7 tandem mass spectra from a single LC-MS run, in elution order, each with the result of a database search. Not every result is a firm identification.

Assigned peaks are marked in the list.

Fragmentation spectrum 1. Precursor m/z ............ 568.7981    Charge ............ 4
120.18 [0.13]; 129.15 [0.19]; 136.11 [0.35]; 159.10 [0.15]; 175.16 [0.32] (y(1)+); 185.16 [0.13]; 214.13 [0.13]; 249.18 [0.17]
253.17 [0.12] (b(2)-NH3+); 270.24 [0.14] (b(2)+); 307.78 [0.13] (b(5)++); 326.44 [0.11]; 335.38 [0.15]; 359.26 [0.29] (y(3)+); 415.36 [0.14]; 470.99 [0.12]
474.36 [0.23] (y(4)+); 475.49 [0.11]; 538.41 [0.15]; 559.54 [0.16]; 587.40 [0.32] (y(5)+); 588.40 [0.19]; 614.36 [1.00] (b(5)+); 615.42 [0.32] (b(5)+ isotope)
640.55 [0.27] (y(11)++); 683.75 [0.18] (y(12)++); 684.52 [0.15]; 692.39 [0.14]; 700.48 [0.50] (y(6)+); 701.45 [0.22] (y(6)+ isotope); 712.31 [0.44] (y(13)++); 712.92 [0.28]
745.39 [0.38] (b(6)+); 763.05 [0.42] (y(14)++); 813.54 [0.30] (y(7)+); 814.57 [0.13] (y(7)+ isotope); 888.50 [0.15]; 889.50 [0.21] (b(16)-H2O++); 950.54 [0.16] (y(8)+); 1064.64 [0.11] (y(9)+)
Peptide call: LRQTDMTGSSQNHLLLDALR at M+3
How sure: leaning
Also possible: LRQTDMTGSSQN[+0.9840]HLLLDALR at M+2 (doubtful); LRQTDMTGSSQ[+0.9840]NHLLLDALR at M+2 (doubtful)
The extra dalton could be deamidation or an isotope peak.

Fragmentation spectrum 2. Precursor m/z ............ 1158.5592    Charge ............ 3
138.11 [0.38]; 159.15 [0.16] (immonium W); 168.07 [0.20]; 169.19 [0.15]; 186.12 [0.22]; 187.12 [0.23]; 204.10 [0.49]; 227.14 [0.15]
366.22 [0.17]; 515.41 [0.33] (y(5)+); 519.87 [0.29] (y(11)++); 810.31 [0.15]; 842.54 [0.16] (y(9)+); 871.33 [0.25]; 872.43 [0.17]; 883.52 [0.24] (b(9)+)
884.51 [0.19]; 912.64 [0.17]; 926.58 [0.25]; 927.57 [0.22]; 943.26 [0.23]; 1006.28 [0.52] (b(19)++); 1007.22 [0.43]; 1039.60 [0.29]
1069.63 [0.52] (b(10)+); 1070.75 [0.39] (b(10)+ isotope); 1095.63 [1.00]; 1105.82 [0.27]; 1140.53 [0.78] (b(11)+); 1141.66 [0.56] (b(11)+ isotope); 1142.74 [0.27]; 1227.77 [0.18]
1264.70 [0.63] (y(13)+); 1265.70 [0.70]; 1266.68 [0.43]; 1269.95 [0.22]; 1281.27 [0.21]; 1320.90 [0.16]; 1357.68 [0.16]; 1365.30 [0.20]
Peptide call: RHSSSGSLAWAPDDEVEADVVPEPVAGAQPAAEK at M+1
How sure: fairly confident
Modifications: none; Monoisotopic mass: 3471.6543 Da; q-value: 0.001; Stretches of unproven order: R1-A9, P12-D19, P22-E23, P24-V25, A26-Q29, P30-K34

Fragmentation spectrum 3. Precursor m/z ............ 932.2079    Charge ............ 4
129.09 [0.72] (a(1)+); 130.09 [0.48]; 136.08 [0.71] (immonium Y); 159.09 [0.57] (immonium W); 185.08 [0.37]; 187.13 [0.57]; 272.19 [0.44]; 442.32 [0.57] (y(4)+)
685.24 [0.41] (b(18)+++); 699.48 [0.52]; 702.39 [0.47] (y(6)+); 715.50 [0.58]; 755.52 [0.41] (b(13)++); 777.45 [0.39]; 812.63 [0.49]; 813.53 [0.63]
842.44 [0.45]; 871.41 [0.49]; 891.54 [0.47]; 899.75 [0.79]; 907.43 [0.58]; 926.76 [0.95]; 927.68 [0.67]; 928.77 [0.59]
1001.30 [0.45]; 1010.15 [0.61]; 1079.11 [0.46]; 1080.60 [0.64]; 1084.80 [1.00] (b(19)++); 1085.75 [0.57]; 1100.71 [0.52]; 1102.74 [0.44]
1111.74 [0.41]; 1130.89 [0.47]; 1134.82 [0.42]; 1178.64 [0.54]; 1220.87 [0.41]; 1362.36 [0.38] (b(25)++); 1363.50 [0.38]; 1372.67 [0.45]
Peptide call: RLDRTPSQQSNILDNGQEDVSPSGQWNPYPLGR at M+1
How sure: leaning
Also possible: RLDRTPSQQSNILDN[+0.9840]GQEDVSPSGQWNPYPLGR (doubtful); RLDRTPSQQSN[+0.9840]ILDNGQEDVSPSGQWNPYPLGR (doubtful)
The extra dalton could be deamidation or an isotope peak.

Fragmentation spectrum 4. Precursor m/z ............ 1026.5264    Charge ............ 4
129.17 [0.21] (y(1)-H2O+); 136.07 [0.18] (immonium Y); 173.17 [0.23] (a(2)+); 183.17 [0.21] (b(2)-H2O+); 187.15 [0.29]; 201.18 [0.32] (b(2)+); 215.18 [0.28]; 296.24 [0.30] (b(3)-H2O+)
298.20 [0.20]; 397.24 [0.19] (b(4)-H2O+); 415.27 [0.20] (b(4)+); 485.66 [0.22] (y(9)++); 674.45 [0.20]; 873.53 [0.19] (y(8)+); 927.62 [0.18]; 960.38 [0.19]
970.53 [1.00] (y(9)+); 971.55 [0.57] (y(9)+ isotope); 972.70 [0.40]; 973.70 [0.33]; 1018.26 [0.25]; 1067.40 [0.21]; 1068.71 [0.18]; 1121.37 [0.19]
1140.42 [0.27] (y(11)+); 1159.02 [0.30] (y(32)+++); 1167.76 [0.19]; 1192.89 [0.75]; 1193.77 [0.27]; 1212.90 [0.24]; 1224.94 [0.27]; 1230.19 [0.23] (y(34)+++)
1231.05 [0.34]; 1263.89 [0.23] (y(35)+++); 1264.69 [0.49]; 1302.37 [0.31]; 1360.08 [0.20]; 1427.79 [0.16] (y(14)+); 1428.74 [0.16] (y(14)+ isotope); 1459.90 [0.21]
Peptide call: VTITLTDVNDNPPKFPQSVYQMSVSEAAVPGEEVGRVK at M+1
How sure: fairly confident
Modifications: none; Monoisotopic mass: 4101.0729 Da; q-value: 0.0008; Stretches of unproven order: V1-T2, L5-T6, D7-V24, S25-A27, A28-V29, G31-K38

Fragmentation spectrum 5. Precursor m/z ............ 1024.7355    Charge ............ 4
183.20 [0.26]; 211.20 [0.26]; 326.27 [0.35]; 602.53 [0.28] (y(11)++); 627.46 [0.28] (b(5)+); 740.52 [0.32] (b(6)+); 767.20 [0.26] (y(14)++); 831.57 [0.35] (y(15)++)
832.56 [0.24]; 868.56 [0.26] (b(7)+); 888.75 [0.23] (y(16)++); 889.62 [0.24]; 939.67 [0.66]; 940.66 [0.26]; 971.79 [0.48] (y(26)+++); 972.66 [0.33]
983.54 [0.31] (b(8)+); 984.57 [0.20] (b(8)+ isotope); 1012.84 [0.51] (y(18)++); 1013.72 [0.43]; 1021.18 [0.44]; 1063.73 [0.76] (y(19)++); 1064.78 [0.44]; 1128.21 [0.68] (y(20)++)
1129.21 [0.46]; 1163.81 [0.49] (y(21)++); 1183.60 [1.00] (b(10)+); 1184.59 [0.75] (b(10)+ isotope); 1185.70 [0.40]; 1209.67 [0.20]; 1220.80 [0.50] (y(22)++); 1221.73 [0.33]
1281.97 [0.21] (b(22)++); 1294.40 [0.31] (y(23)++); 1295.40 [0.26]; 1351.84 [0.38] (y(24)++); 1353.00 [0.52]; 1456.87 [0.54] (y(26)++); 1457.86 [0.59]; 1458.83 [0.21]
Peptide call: DRIELLQDAEPLDFNAETFTDESLEPESGRYQPGGR at M+1
How sure: fairly confident
Modifications: none; Monoisotopic mass: 4093.9141 Da; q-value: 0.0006; Stretches of unproven order: D1-L5, A9-E10, P11-L12, F19-T20, S23-E25, P26-R36

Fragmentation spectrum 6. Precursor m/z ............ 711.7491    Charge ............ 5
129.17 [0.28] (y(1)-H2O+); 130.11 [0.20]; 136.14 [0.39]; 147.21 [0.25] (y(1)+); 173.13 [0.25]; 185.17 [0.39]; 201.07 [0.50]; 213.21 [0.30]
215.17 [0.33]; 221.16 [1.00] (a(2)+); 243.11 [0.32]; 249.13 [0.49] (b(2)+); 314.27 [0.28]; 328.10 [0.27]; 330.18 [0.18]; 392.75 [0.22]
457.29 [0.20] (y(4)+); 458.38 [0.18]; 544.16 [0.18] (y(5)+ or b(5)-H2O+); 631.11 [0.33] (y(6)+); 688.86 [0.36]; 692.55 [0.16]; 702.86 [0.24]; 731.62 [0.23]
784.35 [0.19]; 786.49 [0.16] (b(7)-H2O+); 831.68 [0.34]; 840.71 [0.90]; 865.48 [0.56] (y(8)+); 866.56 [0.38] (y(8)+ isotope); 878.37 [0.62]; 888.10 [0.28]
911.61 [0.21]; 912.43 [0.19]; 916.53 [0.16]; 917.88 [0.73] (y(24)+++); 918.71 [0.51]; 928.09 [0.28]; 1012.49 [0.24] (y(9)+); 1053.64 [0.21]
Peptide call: TFLEAELPDDFTAHLFMSFSNKFPHSSPNVK at M+1
How sure: fairly confident
Modifications: none; Monoisotopic mass: 3552.7024 Da; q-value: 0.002; Stretches of unproven order: T1-F2, L3-L7, P8-K22, P24-H25, P28-V30

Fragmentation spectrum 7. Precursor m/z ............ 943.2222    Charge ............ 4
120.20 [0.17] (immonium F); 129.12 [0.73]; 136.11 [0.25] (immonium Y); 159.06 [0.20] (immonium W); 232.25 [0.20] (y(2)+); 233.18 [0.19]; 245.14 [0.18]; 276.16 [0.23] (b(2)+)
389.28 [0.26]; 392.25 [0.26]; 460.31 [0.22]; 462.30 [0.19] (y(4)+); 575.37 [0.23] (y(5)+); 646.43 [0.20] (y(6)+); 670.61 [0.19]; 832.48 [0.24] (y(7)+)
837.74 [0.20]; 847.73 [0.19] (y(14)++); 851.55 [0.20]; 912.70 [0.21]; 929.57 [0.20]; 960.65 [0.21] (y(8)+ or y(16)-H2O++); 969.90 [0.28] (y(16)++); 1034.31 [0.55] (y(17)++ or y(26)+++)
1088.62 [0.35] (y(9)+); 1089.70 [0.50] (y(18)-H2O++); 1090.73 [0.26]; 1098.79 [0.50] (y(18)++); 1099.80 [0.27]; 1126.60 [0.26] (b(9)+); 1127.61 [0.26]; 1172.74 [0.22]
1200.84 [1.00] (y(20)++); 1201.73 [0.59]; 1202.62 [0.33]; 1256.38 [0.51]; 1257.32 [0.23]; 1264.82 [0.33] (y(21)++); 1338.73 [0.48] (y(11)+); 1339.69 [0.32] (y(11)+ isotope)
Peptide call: FKPFFPYQALQGFEEDEELIHIQQWALTEGR at M+3
How sure: fairly confident
Also possible: FKPFFPYQALQGFEEDEELIHIQ[+0.9840]QWALTEGR at M+2 (doubtful)
The extra dalton could be deamidation or an isotope peak.
Modifications: none; Monoisotopic mass: 3765.8467 Da; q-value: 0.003; Stretches of unproven order: F1-K2, P3-A9, G12-F13, D16-E17, E18-I20, H21-I22, T28-E29, G30-R31

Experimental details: The sample analysed here came from Mus musculus. The study maps proteins that bind the glutamate receptor delta-1 (GluD1) at developing synapses, to explain how it organises inhibitory synapses. GluD1 was immunoprecipitated from synaptic membrane fractions of postnatal day 15 mouse brains in three independent replicates, each compared with a control pull-down using total rabbit IgG. Sample details: strain: Swiss; material: brain synaptic membrane fraction; time: postnatal day 15; extract: immunoprecipitation, on-bead tryptic digest. Digested with trypsin. Instrument used: Orbitrap Fusion Lumos. Fragmentation used: HCD. Fragment m/z values are accurate only to about 0.5.